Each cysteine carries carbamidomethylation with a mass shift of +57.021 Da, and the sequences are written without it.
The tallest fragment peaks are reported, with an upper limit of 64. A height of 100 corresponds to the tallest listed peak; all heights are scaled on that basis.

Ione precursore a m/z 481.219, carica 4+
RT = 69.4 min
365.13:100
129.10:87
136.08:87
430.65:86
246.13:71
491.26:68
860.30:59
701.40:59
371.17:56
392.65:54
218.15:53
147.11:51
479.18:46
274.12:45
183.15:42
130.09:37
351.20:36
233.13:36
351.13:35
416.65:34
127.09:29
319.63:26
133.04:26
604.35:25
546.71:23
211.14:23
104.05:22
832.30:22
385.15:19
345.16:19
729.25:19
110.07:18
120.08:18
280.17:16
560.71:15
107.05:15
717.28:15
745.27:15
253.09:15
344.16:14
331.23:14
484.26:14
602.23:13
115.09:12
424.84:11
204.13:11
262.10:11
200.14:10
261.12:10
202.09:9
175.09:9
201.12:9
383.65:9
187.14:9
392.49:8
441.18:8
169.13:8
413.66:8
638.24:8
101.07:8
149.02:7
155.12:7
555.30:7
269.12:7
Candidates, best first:
1. DHRCCMPYTPICIAK 99%
PTMs: only the fixed ones
Intensity explained: 74%
Cleavages seen: 11 of 14
Neutral mass: 1920.847 Da
Stretches of unproven order: D1-H2, R3-C5
Fragment matches: 104.05 = imm M | 110.07 = imm H | 129.10 = y1-18 | 130.09 = y1-17 | 133.04 = imm C(cam) | 136.08 = imm Y | 147.11 = y1 | 183.15 = int(PI-28) | 200.14 = y2-18 | 201.12 = y2-17 | 211.14 = int(PI) | 218.15 = y2 | 233.13 = int(PY-28) | 246.13 = int(IC-28) | 253.09 = b2 | 261.12 = int(PY) | 274.12 = int(IC) | 331.23 = y3 | 345.16 = int(CIA) | 351.20 = y6^2 | 365.13 = b5^2 | 371.17 = int(PIC) | 430.65 = b6^2 | 479.18 = b7^2 | 484.26 = int(PICI) | 491.26 = y4 | 555.30 = int(PICIA) | 560.71 = b8^2 | 602.23 = b9-18^2 | 604.35 = y5 | 701.40 = y6 | 729.25 = b5 | 832.30 = a6 | 860.30 = b6

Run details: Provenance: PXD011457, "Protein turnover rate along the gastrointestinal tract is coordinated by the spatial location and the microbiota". Source species: Mus musculus. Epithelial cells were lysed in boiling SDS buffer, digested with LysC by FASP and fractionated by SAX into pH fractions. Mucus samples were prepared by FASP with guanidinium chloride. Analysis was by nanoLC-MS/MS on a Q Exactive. Conditions of this sample: fraction: SAX fraction pH 11. Fragmentation method: HCD.